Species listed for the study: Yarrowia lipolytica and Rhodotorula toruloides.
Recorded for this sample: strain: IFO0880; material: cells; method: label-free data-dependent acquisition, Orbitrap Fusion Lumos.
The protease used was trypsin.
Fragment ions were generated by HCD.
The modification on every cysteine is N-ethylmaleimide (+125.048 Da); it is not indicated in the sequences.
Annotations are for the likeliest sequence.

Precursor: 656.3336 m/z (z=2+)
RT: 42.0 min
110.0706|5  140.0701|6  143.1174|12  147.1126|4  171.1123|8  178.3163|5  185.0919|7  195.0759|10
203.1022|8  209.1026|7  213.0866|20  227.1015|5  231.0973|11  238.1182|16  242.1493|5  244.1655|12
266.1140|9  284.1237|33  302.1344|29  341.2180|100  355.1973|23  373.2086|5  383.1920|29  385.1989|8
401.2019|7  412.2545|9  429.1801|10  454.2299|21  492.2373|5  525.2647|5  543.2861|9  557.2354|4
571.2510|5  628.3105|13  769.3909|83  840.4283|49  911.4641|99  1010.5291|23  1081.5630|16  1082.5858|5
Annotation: 143.1174: internal AV-CO | 147.1126: y1 | 171.1123: internal AV | 203.1022: a2 | 213.0866: b2-H2O | 227.1015: internal PE | 231.0973: b2 | 242.1493: internal AVA | 244.1655: y2 | 284.1237: b3-H2O | 302.1344: b3 | 341.2180: y3 | 373.2086: a4 | 383.1920: b4-H2O | 385.1989: y7++ | 401.2019: b4 | 412.2545: y4 | 429.1801: internal APEM | 454.2299: b5-H2O | 525.2647: b6-H2O | 769.3909: y7 | 840.4283: y8 | 911.4641: y9 | 1010.5291: y10 | 1081.5630: y11
Likeliest peptide: ETAVAAPEMAPPK (0.99)
Theoretical neutral mass: 1310.6540 Da
Error: -1.1 ppm
Bond coverage: 9 of 12
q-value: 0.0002
Order taken from the database: E1-T2, P7-M9